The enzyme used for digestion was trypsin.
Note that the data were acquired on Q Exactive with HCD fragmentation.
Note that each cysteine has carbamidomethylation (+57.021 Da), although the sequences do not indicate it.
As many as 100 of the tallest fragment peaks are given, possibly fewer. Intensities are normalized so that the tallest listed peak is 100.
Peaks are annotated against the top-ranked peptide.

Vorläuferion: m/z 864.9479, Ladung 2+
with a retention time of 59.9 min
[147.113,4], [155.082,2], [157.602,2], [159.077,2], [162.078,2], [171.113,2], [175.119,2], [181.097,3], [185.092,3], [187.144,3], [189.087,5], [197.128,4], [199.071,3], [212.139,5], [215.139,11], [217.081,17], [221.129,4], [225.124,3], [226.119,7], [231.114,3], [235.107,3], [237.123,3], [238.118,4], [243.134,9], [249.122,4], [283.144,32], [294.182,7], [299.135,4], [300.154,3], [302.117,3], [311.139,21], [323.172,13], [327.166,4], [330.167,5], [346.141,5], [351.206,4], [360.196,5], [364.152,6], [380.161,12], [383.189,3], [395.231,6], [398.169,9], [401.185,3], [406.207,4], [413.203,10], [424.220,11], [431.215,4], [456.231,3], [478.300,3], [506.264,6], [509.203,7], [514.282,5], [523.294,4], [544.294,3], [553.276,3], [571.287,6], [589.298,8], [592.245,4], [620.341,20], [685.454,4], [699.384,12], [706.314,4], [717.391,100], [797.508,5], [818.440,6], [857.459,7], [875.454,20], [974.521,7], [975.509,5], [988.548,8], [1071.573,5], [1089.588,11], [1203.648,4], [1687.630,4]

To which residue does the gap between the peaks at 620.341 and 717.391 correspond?
For a gap of 97.050, the match is proline (P), with residue mass 97.053.

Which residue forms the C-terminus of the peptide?
The residue is lysine (K).

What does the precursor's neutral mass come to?
Mass (neutral) 1727.881 Da, computed as (m/z − 1.00728) × 2.

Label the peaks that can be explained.
y1 +K 147.113, y2 +F 294.182, y3 +T 395.231, y4 +Q 523.294, y5 +P 620.341, y6 +P 717.391, y7 +T 818.440, y8 +G 875.454, y9 +I 988.548, y10 +T 1089.588, b2 +YF 311.139, b3 +S 398.169, y4-17 506.264, y6-18 699.384, y8-18 857.459, y10-18 1071.573, b3-18 380.161, b4-18 509.203, a2 283.144, GT internal 159.077, IG internal 171.113, IT-28 internal 187.144, SE-28 internal 189.087, IT-18 internal 197.128, SE-18 internal 199.071, IT internal 215.139, SE internal 217.081, TF-28 internal 221.129, EI-18 internal 225.124, PQ internal 226.119, TF-18 internal 231.114, FS internal 235.107, EI internal 243.134, TF internal 249.122, PPQ internal 323.172, PQT internal 327.166, SEI internal 330.167, FSE-18 internal 346.141, FSE internal 364.152, TPPQ internal 424.220, SEIT internal 431.215, PPQTF internal 571.287

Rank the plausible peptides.
1. YFSEITIGTPPQTFK (prob. 99%)

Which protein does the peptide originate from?
Vacuolar protease A (MMYC01_206051, A0A175VZZ4), residues 86 to 100.